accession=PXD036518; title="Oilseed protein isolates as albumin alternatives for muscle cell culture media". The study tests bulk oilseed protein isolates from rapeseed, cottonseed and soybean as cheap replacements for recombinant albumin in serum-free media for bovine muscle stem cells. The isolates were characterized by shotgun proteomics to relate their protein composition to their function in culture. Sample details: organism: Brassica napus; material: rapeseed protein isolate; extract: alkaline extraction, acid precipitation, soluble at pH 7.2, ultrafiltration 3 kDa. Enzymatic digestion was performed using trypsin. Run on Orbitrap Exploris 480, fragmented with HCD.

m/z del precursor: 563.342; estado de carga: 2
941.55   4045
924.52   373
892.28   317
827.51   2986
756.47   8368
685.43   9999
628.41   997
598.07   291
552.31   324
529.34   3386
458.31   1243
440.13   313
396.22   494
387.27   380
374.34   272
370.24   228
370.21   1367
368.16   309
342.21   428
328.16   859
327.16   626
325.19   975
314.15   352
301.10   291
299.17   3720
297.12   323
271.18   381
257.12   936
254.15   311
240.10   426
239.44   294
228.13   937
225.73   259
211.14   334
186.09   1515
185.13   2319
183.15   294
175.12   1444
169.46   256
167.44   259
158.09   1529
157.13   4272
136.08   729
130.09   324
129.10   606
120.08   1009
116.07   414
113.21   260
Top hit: ALNAAGVAAVLR - very strong, 99%
Mods: none; Theoretical neutral mass: 1124.6666 Da; Matched intensity: 82%; Backbone bonds with an ion: 9 of 11; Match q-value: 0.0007; Residues the ladder does not order: A1-L2, V10-L11
Annotation:
941.55   4045 (y10)
924.52   373 (y10-NH3)
892.28   317 (?)
827.51   2986 (y9)
756.47   8368 (y8)
685.43   9999 (y7)
628.41   997 (y6)
598.07   291 (?)
552.31   324 (?)
529.34   3386 (y5)
458.31   1243 (y4)
440.13   313 (?)
396.22   494 (?)
387.27   380 (y3)
374.34   272 (?)
370.24   228 (?)
370.21   1367 (b4)
368.16   309 (?)
342.21   428 (a4)
328.16   859 (?)
327.16   626 (?)
325.19   975 (?)
314.15   352 (NAAG internal)
301.10   291 (?)
299.17   3720 (b3)
297.12   323 (?)
271.18   381 (a3)
257.12   936 (NAA internal)
254.15   311 (?)
240.10   426 (?)
239.44   294 (?)
228.13   937 (LN internal)
225.73   259 (?)
211.14   334 (?)
186.09   1515 (NA internal)
185.13   2319 (b2)
183.15   294 (?)
175.12   1444 (y1)
169.46   256 (?)
167.44   259 (?)
158.09   1529 (y1-NH3)
157.13   4272 (a2)
136.08   729 (?)
130.09   324 (?)
129.10   606 (?)
120.08   1009 (?)
116.07   414 (?)
113.21   260 (?)